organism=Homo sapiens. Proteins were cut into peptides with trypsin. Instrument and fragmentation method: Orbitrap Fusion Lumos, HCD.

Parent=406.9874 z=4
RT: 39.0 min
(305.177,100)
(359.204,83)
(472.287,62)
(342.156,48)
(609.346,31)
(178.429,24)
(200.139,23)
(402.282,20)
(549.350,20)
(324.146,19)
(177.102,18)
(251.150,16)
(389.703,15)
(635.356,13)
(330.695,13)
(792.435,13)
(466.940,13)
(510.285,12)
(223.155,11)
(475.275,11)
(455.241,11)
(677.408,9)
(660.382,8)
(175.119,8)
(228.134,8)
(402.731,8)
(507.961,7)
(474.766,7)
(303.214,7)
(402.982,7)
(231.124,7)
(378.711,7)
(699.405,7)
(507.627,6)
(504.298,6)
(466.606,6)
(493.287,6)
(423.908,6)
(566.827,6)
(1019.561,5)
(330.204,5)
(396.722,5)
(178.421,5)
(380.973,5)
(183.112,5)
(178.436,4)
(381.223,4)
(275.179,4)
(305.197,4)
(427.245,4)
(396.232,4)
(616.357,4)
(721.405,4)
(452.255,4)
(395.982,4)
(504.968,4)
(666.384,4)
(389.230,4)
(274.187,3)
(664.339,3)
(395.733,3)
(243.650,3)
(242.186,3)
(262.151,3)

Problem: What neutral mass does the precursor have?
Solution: 1623.920 Da, where the mass equals 4 times (m/z − 1.00728).

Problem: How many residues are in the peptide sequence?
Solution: It contains 13 residues.

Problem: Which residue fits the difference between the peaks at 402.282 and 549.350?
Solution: Delta = 147.068; match: phenylalanine (F) (residue mass 147.068).

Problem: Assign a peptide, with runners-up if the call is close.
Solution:
- NLKHINIDQFVRK	99%

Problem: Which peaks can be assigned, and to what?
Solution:
m/z 200.139: a2
m/z 228.134: b2
m/z 275.179: y4 2+
m/z 303.214: y2
m/z 330.695: y5-NH3 2+
m/z 396.722: y6 2+
m/z 402.282: y3
m/z 402.731: p-NH3 4+
m/z 402.982: p-NH3 4+ isotope
m/z 423.908: y10 3+
m/z 466.606: y11 3+
m/z 474.766: b8 2+
m/z 475.275: b4-H2O
m/z 493.287: b4
m/z 504.298: y12 3+
m/z 510.285: y8 2+
m/z 549.350: y4
m/z 566.827: y9 2+
m/z 635.356: y10 2+
m/z 660.382: y5-NH3
m/z 677.408: y5
m/z 699.405: y11 2+
m/z 792.435: y6
m/z 1019.561: y8